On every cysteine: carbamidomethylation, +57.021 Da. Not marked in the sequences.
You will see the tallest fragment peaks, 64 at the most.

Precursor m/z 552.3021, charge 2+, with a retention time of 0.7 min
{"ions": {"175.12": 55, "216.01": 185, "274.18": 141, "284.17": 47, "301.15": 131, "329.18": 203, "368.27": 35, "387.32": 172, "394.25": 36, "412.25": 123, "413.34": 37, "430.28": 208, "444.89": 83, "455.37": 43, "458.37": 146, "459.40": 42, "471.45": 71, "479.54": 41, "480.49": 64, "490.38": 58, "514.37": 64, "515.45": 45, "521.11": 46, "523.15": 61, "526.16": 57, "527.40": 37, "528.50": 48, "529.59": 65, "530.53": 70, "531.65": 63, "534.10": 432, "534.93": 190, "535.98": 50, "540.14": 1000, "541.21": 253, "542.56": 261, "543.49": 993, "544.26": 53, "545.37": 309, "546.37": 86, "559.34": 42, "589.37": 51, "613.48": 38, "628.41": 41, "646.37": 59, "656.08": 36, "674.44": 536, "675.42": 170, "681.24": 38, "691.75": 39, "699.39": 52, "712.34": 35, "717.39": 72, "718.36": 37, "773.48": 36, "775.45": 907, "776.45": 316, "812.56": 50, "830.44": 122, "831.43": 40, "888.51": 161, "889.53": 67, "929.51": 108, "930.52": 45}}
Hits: {"SGALTESAIVR": "confident, 99%"}
Modifications: none; Molecular formula: C46H82N14O17; Calculated mass: 1102.5982 Da; Precursor error: -7.8 ppm; Neutral mass: 1102.590 Da
Ions assigned: y1+ (175.12), y2+ (274.18), y3+ (387.32), y4+ (458.37), y5+ (545.37), y6+ (674.44), y7+ (775.45), y8+ (888.51), y8++ (444.89), b3+ (216.01), b4+ (329.18), b5+ (430.28), b6+ (559.34), b7+ (646.37), b8+ (717.39), b9+ (830.44), b10+ (929.51), b5-H2O+ (412.25), b7-H2O+ (628.41), b8-H2O+ (699.39), a4+ (301.15), precursor-H2O++ (543.49), b5-H2O+ isotope (413.34), y4+ isotope (459.40), y5+ isotope (546.37), y6+ isotope (675.42), b8+ isotope (718.36), y7+ isotope (776.45), b9+ isotope (831.43), y8+ isotope (889.53), b10+ isotope (930.52)

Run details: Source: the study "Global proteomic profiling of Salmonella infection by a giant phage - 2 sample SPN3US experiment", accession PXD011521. Protease used: trypsin. Source instrument: LTQ Orbitrap Velos. Fragments were measured at unit resolution, so match them within 0.5 m/z.